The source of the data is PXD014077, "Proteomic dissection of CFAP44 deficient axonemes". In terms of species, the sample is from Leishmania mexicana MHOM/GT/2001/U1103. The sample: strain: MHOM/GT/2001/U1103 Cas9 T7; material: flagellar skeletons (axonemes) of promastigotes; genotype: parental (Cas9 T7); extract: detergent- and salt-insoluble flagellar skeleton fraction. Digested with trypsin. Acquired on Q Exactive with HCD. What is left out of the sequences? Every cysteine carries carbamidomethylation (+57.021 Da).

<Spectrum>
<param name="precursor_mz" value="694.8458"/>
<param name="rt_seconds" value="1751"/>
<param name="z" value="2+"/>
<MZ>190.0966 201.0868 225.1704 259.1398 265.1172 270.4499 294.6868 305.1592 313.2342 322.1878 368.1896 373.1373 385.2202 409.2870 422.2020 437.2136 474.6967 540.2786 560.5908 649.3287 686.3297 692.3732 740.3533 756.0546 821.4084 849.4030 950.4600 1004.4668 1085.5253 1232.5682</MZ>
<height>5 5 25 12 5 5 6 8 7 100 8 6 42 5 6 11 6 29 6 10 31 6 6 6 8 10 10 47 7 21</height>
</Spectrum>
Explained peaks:
m/z 201.09: int AE
m/z 259.14: y2-17
m/z 265.12: int TY
m/z 368.19: b3-17
m/z 385.22: b3
m/z 422.20: y3-17
m/z 540.28: y4
m/z 649.33: b5
m/z 686.33: precursor-17^2+
m/z 740.35: y6
m/z 821.41: a7
m/z 849.40: b7
m/z 950.46: b8
m/z 1004.47: y8
m/z 1232.57: y10
Match: RLDTYAETYTR
Confidence in the match: 0.99
Competing matches: -
Modifications: none | Error: +2.8 ppm | Intensity explained: 54% | Bonds covered: 5 of 10 | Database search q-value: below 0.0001 | Neutral mass: 1387.677 Da | Order taken from the database: L2-D3, T4-Y5, A6-E7, Y9-R11